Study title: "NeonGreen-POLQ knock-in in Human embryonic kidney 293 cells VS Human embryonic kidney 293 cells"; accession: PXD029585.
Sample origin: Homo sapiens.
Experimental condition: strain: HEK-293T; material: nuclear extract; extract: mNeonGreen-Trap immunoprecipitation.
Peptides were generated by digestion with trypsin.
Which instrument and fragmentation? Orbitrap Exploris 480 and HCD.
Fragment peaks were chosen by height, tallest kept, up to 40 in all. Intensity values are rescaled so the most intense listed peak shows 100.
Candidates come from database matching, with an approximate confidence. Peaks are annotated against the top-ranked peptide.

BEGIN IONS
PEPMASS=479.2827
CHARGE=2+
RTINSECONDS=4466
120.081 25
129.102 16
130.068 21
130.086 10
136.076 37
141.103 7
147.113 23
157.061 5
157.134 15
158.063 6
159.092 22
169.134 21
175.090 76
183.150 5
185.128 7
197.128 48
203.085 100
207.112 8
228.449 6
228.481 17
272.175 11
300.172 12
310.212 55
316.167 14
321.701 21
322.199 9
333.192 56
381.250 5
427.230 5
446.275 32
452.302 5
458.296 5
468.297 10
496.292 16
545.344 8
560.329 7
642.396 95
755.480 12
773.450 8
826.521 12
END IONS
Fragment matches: b2 203.085 | y5 642.396 | a2 175.090 | y2 333.192 | int(IPV) 310.212 | int(PV) 197.128 | y3 446.275 | y1 147.113 | immonium W 159.092 | y5^2 321.701 | int(PV-CO) 169.134 | y1-H2O 129.102 | int(PVLW) 496.292 | int(AI-CO) 157.134 | b3 316.167 | y6 755.480 | y7 826.521 | int(LW) 300.172 | int(LW-CO) 272.175 | y1-NH3 130.086 | y4 545.344 | int(AI) 185.128 | int(AIPV) 381.250
Candidates:
* MAIPVLWK [very high, 99%]
Formula: C47H76N10O9S
Intensity explained: 79%
Source protein: Methyl-CpG-binding domain protein 4 (MBD4, O95243)
Position in protein: 473-480
Precursor neutral mass: 956.551 Da
Stretches of unproven order: none